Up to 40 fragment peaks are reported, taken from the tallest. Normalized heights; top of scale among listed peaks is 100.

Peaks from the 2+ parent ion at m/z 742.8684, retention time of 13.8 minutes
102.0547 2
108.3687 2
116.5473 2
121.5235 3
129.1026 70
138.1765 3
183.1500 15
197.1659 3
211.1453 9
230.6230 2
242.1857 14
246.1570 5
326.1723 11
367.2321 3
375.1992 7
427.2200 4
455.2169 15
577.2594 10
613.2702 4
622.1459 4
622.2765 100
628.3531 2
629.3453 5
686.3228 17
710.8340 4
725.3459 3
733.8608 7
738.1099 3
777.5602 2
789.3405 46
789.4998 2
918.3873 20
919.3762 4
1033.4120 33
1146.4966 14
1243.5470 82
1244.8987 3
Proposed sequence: LKPLDEPDSDEAR
Confidence: almost certain
Mods: none
Monoisotopic mass: 1483.7155 Da
Share of listed intensity explained: 77%
Backbone bonds with an ion: 9 of 12
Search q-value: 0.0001
Neutral mass: 1483.722 Da
Fragment annotation:
622.2765 → y11 2+
1243.5470 → y11
789.3405 → y7
1033.4120 → y9
918.3873 → y8
686.3228 → y12 2+
183.1500 → int. PL-CO
455.2169 → int. PLDE
1146.4966 → y10
242.1857 → b2
326.1723 → int. PLD
577.2594 → y5
211.1453 → int. PL
733.8608 → p-H2O 2+
375.1992 → y3
246.1570 → y2
613.2702 → y11-H2O 2+
102.0547 → imm. E

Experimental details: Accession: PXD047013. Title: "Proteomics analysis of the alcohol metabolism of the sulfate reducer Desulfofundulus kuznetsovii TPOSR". Species: Desulfofundulus sp. TPOSR. Recorded for this sample: strain: TPOSR (DSM 110707); genome: GCF_011393055.1; material: cells; treatment: lactate (20 mM) as electron donor; time: mid-exponential phase. The peptides result from digestion with trypsin. Mass spectrometer: Orbitrap Exploris 480. Fragmentation method: HCD.